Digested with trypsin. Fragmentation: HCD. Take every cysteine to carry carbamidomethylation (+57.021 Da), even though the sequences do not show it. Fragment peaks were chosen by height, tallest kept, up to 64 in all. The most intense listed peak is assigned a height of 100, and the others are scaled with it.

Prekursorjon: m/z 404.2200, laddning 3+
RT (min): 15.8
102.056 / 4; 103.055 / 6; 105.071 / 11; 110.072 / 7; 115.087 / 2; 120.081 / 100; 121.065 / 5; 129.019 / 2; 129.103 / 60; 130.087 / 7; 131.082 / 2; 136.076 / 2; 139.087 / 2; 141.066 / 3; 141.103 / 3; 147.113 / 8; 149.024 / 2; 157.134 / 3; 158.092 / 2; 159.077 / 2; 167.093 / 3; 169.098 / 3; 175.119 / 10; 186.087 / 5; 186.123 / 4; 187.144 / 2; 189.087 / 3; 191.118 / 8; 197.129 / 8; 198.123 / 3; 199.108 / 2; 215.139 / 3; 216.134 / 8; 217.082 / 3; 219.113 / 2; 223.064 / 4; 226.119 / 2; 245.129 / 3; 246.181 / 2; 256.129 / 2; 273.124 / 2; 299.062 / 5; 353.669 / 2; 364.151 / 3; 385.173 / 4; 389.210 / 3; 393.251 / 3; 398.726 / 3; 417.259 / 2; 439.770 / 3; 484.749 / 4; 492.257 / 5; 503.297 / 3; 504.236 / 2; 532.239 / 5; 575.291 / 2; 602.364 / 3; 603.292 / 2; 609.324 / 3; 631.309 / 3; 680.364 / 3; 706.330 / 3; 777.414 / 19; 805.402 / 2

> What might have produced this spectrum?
{"FASKPASEFVK": 0.99}

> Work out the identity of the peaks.
immonium E 102.06 | immonium F 120.08 | y1-H2O 129.10 | y1-NH3 130.09 | internal AS-CO 131.08 | internal AS-H2O 141.07 | internal PA-CO 141.10 | y1 147.11 | internal AS 159.08 | internal PA 169.10 | internal SE-CO 189.09 | a2 191.12 | y3 2+ 197.13 | internal SK-H2O 198.12 | internal SK 216.13 | internal SE 217.08 | b2 219.11 | y2 246.18 | internal PAS 256.13 | internal SEF 364.15 | internal PASE 385.17 | y7 2+ 389.21 | y3 393.25 | internal PASEF 532.24 | y5 609.32 | internal PASEFV 631.31 | y6 680.36 | y7 777.41

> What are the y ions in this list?
y1, y2, y3, y5, y6 and y7.

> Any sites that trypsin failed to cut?
Missed cleavages: none.